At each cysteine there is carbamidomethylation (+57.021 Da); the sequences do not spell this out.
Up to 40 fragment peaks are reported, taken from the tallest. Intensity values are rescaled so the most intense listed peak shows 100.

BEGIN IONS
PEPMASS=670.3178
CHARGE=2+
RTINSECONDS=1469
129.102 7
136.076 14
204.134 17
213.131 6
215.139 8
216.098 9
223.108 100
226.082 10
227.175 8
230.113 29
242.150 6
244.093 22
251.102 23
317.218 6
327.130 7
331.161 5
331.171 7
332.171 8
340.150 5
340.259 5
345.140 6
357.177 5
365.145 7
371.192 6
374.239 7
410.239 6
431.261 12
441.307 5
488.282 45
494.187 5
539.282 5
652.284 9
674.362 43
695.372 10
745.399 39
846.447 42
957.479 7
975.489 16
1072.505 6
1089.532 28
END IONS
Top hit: SYNETAWGGGLGK
Probability correct: 99%
Runners-up: none found
Modified residues: none
Monoisotopic mass: 1338.6204 Da
Bonds covered: 10 of 12
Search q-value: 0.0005
Neutral mass: 1338.621 Da
Fragment matches:
- 129.102: y1-H2O
- 136.076: Imm-Y
- 204.134: y2
- 216.098: internal NE-CO
- 223.108: a2
- 226.082: internal NE-H2O
- 244.093: internal NE
- 251.102: b2
- 317.218: y3
- 327.130: internal NET-H2O
- 345.140: internal NET
- 365.145: b3
- 374.239: y4
- 431.261: y5
- 488.282: y6
- 494.187: b4
- 674.362: y7
- 745.399: y8
- 846.447: y9
- 957.479: y10-H2O
- 975.489: y10
- 1072.505: y11-NH3
- 1089.532: y11

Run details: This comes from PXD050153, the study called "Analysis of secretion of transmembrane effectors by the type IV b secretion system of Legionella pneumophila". The sample was taken from Legionella pneumophila. Enzyme used for proteolysis: trypsin. Instrument: Q Exactive (fragmentation by HCD).